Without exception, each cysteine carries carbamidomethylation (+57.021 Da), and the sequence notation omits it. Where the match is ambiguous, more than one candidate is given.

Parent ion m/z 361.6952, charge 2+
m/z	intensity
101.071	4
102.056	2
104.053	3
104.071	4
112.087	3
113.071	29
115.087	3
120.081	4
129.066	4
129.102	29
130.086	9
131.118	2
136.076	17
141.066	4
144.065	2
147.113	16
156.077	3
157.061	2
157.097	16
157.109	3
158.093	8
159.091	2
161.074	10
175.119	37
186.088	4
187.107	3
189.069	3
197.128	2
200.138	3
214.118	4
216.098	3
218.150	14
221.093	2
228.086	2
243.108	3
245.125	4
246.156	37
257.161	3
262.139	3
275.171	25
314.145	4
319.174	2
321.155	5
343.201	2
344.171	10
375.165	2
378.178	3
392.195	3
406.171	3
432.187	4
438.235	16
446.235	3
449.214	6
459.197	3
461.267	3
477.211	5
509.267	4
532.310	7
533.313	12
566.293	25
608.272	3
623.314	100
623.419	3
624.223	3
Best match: VGGAYGAK - almost certain
Modified residues: none
Elemental formula: C32H51N9O10
Calculated monoisotopic mass: 721.3759 Da
Error: -0.1 ppm
Matched intensity: 53%
Bonds covered: 7 of 7
Precursor neutral mass: 721.376 Da
Residues whose order the peaks leave open: none
Peak assignments:
* 101.071 = GA-28 internal
* 129.066 = GA internal
* 129.102 = a2
* 130.086 = y1-17
* 136.076 = imm Y
* 147.113 = y1
* 157.097 = b2
* 186.088 = GGA internal
* 200.138 = y2-18
* 214.118 = b3
* 218.150 = y2
* 221.093 = YG internal
* 257.161 = y3-18
* 275.171 = y3
* 438.235 = y4
* 509.267 = y5
* 566.293 = y6
* 623.314 = y7

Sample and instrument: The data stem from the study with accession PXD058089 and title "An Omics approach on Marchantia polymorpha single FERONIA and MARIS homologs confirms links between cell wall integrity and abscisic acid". organism=Marchantia polymorpha. Recorded for this sample: run type: fraction series; material: thallus with rhizoids; pooled conditions: Tak-1, Tak-2, Mpfer-1, Mpmri-1; extract: strong cation exchange fractionation; fraction: SCX fraction 6. Enzyme used for proteolysis: trypsin. The instrument in this experiment was Q Exactive Plus; ions were fragmented by HCD.